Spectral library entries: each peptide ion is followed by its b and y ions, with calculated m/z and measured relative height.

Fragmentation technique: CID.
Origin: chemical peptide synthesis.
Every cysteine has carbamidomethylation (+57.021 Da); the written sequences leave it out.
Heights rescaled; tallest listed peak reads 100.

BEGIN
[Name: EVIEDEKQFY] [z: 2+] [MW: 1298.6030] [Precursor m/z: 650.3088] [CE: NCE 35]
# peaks
182.08   2 <y1>
229.12   18 <b2>
329.15   55 <y2>
342.20   11 <b3>
422.21   2 <b7^2>
457.21   7 <y3>
471.24   13 <b4>
479.71   3 <y7^2>
486.24   13 <b8^2>
536.25   47 <y8^2>
559.77   100 <b9^2>
585.30   35 <y4>
586.27   17 <b5>
714.35   24 <y5>
715.31   22 <b6>
829.37   60 <y6>
843.41   18 <b7>
958.42   62 <y7>
971.47   81 <b8>
1071.50   47 <y8>
1118.54   80 <b9>
1170.57   1 <y9>
END

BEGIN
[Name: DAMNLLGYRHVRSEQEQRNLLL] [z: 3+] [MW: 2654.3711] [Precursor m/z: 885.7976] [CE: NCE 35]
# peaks
318.11   2 <b3>
358.27   1 <y3>
432.15   4 <b4>
443.26   1 <y7^2>
472.31   2 <y4>
507.29   1 <y8^2>
545.24   9 <b5>
571.81   1 <y9^2>
586.29   3 <b10^2>
615.33   1 <y10^2>
628.41   6 <y5>
635.82   3 <b11^2>
658.32   4 <b6>
693.38   6 <y11^2>
713.87   17 <b12^2>
715.34   8 <b7>
742.91   18 <y12^2>
756.47   65 <y6>
757.39   42 <b13^2>
811.44   41 <y13^2>
821.91   50 <b14^2>
885.52   1 <y7>
885.94   1 <b15^2>
889.49   1 <y14^2>
950.46   100 <b16^2>
971.02   4 <y15^2>
999.54   11 <y16^2>
1013.57   28 <y8>
1014.49   28 <b17^2>
1034.51   16 <b9>
1056.08   4 <y17^2>
1092.54   6 <b18^2>
1112.62   2 <y18^2>
1142.62   10 <y9>
1149.56   2 <b19^2>
1169.64   5 <y19^2>
1171.57   4 <b10>
1206.10   4 <b20^2>
1229.65   17 <y10>
1235.16   1 <y20^2>
1262.65   1 <b21^2>
1270.64   3 <b11>
1270.68   3 <y21^2>
1385.75   1 <y11>
1426.74   1 <b12>
1484.82   1 <y12>
1513.77   1 <b13>
1621.88   1 <y13>
1642.81   1 <b14>
1770.87   1 <b15>
1899.91   1 <b16>
END

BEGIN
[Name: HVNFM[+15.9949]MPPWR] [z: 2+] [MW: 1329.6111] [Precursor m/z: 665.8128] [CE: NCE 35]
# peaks
237.13   28 <b2>
323.14   3 <b5^2>
351.18   8 <b3>
361.20   4 <y2>
417.19   4 <y6^2>
437.19   3 <b7^2>
458.25   7 <y3>
490.73   4 <y7^2>
498.25   9 <b4>
547.75   9 <y8^2>
555.30   49 <y4>
578.76   6 <b9^2>
597.28   9 <y9^2>
645.28   21 <b5>
686.34   13 <y5>
776.32   25 <b6>
833.38   16 <y6>
873.37   8 <b7>
970.43   2 <b8>
980.45   18 <y7>
1094.49   100 <y8>
1156.51   11 <b9>
1193.56   23 <y9>
END